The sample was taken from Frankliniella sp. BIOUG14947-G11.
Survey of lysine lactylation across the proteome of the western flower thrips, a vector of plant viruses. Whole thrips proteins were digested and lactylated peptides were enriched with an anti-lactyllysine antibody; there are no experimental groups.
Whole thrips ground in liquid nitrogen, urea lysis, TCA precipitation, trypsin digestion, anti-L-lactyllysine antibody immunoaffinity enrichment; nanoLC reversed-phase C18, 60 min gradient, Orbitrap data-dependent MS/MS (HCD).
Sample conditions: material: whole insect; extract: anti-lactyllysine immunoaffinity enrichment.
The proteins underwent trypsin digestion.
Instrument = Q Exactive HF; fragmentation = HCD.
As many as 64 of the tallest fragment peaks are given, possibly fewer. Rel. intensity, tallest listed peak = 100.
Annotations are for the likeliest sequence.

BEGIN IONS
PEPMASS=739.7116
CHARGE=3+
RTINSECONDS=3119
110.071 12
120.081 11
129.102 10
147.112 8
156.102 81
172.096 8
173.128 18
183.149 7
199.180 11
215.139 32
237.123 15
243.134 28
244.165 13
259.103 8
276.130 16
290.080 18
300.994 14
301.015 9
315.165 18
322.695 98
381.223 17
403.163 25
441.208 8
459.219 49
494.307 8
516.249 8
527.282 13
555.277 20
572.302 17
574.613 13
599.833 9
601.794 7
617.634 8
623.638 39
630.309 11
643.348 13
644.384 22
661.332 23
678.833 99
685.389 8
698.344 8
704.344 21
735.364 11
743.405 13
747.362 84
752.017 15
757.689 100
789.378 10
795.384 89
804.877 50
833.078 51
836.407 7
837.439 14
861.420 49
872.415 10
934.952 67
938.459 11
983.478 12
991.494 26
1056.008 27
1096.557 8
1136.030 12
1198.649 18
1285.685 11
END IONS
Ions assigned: y1+ 147.112, y3+ 381.223, y4+ 494.307, y10+ 1198.649, y10++ 599.833, y11+ 1285.685, y11++ 643.348, y12++ 743.405, y14++ 837.439, y16++ 938.459, b2+ 243.134, y1-H2O+ 129.102, a2+ 215.139, imm(H) 110.071
Possible identities:
- ELVDSGMK(+72.02)SPDLEHILPHK - 40%
Precursor neutral mass: 2216.113 Da